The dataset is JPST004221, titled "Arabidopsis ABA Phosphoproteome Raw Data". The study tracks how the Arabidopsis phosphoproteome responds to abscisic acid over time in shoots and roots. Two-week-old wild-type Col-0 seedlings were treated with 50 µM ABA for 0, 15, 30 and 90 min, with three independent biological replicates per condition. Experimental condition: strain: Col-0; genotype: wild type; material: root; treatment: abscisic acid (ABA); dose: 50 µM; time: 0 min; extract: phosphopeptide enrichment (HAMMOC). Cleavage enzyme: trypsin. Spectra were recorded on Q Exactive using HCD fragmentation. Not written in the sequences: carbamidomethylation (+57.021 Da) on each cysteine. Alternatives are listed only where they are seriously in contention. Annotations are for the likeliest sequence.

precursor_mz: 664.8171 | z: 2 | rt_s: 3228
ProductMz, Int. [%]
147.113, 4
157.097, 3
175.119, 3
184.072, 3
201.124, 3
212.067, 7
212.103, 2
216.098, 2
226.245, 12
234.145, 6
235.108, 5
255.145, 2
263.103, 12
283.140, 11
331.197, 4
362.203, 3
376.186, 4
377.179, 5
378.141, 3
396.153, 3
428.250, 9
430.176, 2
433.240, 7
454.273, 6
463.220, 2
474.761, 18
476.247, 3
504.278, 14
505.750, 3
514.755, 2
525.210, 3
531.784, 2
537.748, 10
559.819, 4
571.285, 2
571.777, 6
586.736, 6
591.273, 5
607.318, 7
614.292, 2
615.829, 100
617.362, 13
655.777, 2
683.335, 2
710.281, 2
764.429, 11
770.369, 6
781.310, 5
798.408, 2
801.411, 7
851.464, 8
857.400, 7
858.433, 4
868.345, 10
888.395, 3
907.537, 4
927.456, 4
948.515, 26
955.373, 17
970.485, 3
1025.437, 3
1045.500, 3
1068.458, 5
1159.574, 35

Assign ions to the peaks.
147.113 is y1, 212.103 is internal NP, 216.098 is internal QS, 234.145 is y2, 235.108 is internal SF, 283.140 is b3-98, 362.203 is y3, 433.240 is y4, 474.761 is y9(2+), 504.278 is y5, 531.784 is y10(2+), 614.292 is b6-98, 615.829 is p-98(2+), 617.362 is y6, 764.429 is y7, 798.408 is b8-98, 851.464 is y8, 948.515 is y9

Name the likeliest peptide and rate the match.
VS[Phospho]NPSFIAAQSK [0.99]

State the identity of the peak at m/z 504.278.
What appears at m/z 504.278 is y5, namely the last 5 residues (AAQSK), charge 1+.